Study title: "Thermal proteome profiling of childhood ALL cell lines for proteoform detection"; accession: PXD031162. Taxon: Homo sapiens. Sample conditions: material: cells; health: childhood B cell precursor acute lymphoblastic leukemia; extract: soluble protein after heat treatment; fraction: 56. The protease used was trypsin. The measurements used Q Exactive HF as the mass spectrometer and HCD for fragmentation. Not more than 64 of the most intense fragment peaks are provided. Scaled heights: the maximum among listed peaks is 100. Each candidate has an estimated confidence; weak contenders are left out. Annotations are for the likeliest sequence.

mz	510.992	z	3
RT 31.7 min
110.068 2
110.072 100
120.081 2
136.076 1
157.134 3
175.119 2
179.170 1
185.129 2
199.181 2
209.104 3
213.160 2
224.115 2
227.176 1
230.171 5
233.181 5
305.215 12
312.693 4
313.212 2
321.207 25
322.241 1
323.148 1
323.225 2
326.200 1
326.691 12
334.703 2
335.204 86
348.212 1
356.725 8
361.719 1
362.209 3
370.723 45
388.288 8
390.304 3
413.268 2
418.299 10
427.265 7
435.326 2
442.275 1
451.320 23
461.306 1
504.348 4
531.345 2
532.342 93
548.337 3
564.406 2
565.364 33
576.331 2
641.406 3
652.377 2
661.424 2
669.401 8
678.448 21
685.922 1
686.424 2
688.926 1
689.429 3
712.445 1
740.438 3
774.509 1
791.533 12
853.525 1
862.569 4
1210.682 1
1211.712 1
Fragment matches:
y1: 451.320
y2: 565.364
y3: 678.448
y4: 791.533
y5: 862.569
b1: 418.299
b2: 532.342
b3: 669.401
b3++: 335.204
b4: 740.438
b4++: 370.723
b5: 853.525
b5++: 427.265
y2-NH3: 548.337
y3-NH3: 661.424
y4-NH3: 774.509
b3-NH3: 652.377
b3-H2O++: 326.200
b3-NH3++: 326.691
b4-H2O++: 361.719
b4-NH3++: 362.209
a1: 390.304
a2: 504.348
a3: 641.406
a4: 712.445
internal AL-CO: 157.134
internal AL: 185.129
internal LL-CO: 199.181
internal HA: 209.104
internal LL: 227.176
internal NHA: 323.148
imm. H: 110.072
intact tag: 305.215
Putative peptide: [+304.2071]-INHALLNK[+304.2071] [99%]
Mods: a TMTpro tag on the N-terminus and a TMTpro tag on K8
Molecular formula: C57[13C]14H121N15[15N]4O17
Calculated mass: 1529.9539 Da
Matched intensity: 84%
Protein: Unconventional myosin-IXb (MYO9B, Q13459)
Position in protein: 497-504
Protein's organism: Homo sapiens
Order not fixed by the main ion series: none